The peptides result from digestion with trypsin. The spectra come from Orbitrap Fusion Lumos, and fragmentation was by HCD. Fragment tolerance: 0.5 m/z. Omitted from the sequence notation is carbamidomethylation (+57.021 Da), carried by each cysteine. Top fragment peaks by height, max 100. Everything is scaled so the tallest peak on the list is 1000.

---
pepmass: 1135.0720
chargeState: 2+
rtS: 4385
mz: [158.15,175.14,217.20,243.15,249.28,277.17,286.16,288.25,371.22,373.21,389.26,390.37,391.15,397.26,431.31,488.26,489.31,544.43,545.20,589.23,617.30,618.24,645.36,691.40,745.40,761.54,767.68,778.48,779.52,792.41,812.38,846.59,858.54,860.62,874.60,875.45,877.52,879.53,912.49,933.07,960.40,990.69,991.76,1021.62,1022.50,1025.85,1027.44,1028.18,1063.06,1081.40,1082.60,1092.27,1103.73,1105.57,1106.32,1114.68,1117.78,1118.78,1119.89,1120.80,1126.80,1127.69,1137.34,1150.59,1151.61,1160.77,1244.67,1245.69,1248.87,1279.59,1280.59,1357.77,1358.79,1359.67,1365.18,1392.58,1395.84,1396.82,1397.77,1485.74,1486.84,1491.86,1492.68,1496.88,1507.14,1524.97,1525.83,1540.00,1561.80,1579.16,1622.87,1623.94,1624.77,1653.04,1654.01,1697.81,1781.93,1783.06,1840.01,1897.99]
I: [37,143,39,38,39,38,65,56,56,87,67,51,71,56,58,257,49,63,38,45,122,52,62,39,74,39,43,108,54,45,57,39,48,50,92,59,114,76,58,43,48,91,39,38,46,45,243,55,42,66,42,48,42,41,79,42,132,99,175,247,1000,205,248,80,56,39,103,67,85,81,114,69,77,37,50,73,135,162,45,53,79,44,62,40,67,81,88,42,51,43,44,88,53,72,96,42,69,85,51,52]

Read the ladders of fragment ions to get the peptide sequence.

Precursor: m/z 1135.0720; charge: 2+; neutral mass: 2268.129 Da.

Reading from the C-terminal end, the y series starts at water plus a proton (19.018):
y1 175.14: +156.12 = R
y3 431.31: +256.17 = possibly K/Q + K/Q
y4 544.43: +113.12 = L/I
y5 691.40: +146.97 = F
y6 778.48: +87.08 = S
y7 877.52: +99.04 = V
y8 990.69: +113.17 = L/I
y10 1248.87: +258.18 = possibly E + E
y11 1395.84: +146.97 = F
y12 1524.97: +129.13 = E
y13 1653.04: +128.07 = K/Q
y14 1781.93: +128.89 = E
Remainder from the last y ion to MH+: 487.21 = a stretch that the mass alone does not identify

b ions: N-terminus first, starting mass one proton (1.007):
b2 217.20: +216.19 = possibly D + T, or E + S (order not shown)
b3 373.21: +156.01 = R
b4 488.26: +115.05 = D
b5 617.30: +129.04 = E
b6 745.40: +128.10 = K/Q
b7 874.60: +129.20 = E
b8 1021.62: +147.02 = F
b9 1150.59: +128.97 = E
b10 1279.59: +129.00 = E
b11 1392.58: +112.99 = L/I
b12 1491.86: +99.28 = V

These steps get as far as [216.19]RDE(K/Q)EFEELVSFL[256.17]R, leaving the gaps open. L = Leu or Ile.

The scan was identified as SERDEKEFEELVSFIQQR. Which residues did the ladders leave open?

216.19 = SE (calculated 216.075)
256.17 = QQ (calculated 256.117)
The peptide's calculated mass is 2268.102 Da.

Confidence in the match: highly likely
Explained peaks:
158.15  y1-NH3
175.14  y1
217.20  b2
286.16  y2-NH3
373.21  b3
431.31  y3
488.26  b4
489.31  b4 isotope
544.43  y4
589.23  a5
617.30  b5
618.24  b5 isotope
691.40  y5
745.40  b6
761.54  y6-NH3
778.48  y6
779.52  y6 isotope
846.59  a7
860.62  y7-NH3
874.60  b7
875.45  b7 isotope
877.52  y7
990.69  y8
991.76  y8 isotope
1021.62  b8
1027.44  y16++
1150.59  b9
1151.61  b9 isotope
1248.87  y10
1279.59  b10
1392.58  b11
1395.84  y11
1491.86  b12
1524.97  y12
1525.83  y12 isotope
1561.80  b13-NH3
1653.04  y13
1781.93  y14
1783.06  y14 isotope